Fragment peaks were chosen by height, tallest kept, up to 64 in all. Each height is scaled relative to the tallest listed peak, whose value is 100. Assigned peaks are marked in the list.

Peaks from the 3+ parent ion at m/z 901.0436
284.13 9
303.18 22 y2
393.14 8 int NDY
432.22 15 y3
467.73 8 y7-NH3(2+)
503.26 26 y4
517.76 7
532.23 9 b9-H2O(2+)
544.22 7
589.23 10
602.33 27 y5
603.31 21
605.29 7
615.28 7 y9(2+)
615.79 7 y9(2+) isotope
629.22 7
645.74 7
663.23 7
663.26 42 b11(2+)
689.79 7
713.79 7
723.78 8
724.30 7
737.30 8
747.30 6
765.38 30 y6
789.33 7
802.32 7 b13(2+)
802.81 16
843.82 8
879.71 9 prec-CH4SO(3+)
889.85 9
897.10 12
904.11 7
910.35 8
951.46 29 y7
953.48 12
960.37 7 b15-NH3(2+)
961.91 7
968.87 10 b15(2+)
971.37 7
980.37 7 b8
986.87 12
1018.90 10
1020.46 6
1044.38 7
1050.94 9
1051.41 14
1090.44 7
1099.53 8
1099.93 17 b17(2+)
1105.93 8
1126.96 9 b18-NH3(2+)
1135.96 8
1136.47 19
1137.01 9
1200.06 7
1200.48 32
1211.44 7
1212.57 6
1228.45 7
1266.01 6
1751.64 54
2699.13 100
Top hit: C(+57.02)RAENDYATEDFMM(+15.99)WYVAEQR
Estimated confidence: likely
Other candidates: C(+57.02)RAENDYATEDFM(+15.99)MWYVAEQR (long shot)
The fragments leave the site open.
Protein match: Ferritin (SAMN05444388_109126, A0A1M5S586) | Residues: 117-137 | Measured neutral mass: 2700.109 Da

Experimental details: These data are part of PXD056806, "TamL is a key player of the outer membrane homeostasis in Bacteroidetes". Sample from Flavobacterium johnsoniae. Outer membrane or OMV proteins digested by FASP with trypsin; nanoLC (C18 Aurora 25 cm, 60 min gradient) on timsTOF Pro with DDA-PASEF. The sample: medium: CYE medium. Protein cleavage by trypsin. The peptides were measured on timsTOF Pro.